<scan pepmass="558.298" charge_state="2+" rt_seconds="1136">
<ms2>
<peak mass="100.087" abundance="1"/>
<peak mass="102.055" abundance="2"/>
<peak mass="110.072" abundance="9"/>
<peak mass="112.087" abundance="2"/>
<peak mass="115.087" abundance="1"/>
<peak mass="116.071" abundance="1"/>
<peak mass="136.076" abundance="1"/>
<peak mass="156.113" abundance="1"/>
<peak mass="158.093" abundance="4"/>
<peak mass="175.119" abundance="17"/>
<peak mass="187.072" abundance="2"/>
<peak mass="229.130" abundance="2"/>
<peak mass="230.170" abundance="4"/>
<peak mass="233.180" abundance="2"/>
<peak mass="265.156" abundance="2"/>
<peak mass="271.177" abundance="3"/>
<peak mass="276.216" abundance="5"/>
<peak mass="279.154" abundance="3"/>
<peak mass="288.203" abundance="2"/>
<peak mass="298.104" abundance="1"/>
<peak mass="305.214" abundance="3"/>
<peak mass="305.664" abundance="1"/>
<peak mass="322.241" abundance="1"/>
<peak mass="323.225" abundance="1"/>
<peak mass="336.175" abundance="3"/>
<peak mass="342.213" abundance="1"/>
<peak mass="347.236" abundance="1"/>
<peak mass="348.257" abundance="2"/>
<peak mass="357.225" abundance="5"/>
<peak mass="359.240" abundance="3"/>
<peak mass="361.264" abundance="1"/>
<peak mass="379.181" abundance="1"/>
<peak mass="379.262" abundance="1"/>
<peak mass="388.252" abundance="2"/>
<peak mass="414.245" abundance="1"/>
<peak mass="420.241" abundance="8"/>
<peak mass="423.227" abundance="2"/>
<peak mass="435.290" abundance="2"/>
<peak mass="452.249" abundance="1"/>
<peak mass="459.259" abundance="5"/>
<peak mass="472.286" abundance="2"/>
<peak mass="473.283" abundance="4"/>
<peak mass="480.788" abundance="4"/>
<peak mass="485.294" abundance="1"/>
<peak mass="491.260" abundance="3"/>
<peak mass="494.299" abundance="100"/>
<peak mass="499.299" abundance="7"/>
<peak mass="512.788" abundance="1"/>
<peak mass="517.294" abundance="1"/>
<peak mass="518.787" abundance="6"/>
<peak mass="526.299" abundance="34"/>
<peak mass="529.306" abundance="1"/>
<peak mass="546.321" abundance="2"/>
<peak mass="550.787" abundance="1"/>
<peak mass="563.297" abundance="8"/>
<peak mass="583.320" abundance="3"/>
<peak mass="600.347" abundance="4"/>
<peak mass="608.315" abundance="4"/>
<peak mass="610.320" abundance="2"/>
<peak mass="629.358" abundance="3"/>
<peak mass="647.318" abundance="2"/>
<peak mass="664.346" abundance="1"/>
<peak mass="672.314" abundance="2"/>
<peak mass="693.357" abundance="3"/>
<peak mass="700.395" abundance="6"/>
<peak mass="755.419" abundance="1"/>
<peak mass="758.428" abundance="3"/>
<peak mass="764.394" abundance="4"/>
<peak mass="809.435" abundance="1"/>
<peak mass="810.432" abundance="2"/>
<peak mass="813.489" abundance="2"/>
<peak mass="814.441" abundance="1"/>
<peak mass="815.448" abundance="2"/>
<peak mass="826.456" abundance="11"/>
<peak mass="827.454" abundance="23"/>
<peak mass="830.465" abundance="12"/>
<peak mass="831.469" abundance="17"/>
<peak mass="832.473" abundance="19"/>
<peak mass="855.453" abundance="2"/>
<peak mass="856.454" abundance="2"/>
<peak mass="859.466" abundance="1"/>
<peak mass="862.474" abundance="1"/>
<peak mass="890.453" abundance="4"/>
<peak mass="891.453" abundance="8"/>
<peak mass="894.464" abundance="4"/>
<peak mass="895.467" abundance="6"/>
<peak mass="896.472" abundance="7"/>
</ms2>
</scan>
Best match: (tmtpro)-M(ox)TGM(ox)ALR
P(correct): 90%
Other contenders: -
Mods: a TMTpro tag on the N-terminus, oxidation on M1 and oxidation on M4
Explained intensity: 23%
Cleavages seen: 6 of 6
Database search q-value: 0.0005
Protein: Mitochondrial dicarboxylate carrier (SLC25A10, Q9UBX3)
Species: Homo sapiens
Order taken from the database: none
What each peak is: 112.087 (immonium R-NH3), 158.093 (y_1-NH3), 175.119 (y_1), 271.177 (y_2-NH3), 288.203 (y_2), 305.214 (cleaved tag), 342.213 (y_3-NH3), 359.240 (y_3), 452.249 (b_1), 499.299 (y_5-CH4SO), 526.299 (precursor-CH4SO^2+), 546.321 (b_3-CH4SO), 563.297 (y_5), 600.347 (y_6-CH4SO), 610.320 (b_3), 647.318 (y_6-NH3), 664.346 (y_6), 693.357 (b_4-CH4SO), 764.394 (b_5-CH4SO)

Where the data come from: Recorded for this sample: organism: Homo sapiens; influenza A virus; strain: A549; material: cells; fraction: F14. Proteins were proteolysed with trypsin. Precursors were fragmented using HCD.